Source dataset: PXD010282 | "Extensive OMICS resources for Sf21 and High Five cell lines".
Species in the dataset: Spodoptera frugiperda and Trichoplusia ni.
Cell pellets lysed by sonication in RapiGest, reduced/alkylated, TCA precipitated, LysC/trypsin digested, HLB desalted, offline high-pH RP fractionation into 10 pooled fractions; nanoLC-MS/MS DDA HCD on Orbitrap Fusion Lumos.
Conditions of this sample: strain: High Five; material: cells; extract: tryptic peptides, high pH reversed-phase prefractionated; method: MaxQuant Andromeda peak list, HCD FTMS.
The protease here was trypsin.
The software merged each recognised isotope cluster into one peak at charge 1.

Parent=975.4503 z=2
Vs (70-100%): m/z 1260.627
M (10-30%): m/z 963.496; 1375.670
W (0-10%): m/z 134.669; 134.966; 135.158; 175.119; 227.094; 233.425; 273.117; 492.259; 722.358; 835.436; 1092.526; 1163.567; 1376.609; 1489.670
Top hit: ANSTSNDPAEQLTEMSVR 0.99
Mods: none; Theoretical neutral mass: 1948.8796 Da; Mass error: +3.3 ppm; Backbone bonds with an ion: 11 of 17; Measured neutral mass: 1948.886 Da; Order not shown by the fragments: A1-S3, T4-S5, T13-E14, M15-V17
What each peak is: y1+ (175.119) | b3+ (273.117) | y4+ (492.259) | y6+ (722.358) | y7+ (835.436) | y8+ (963.496) | y9+ (1092.526) | y10+ (1163.567) | y11+ (1260.627) | y12+ (1375.670) | y13+ (1489.670)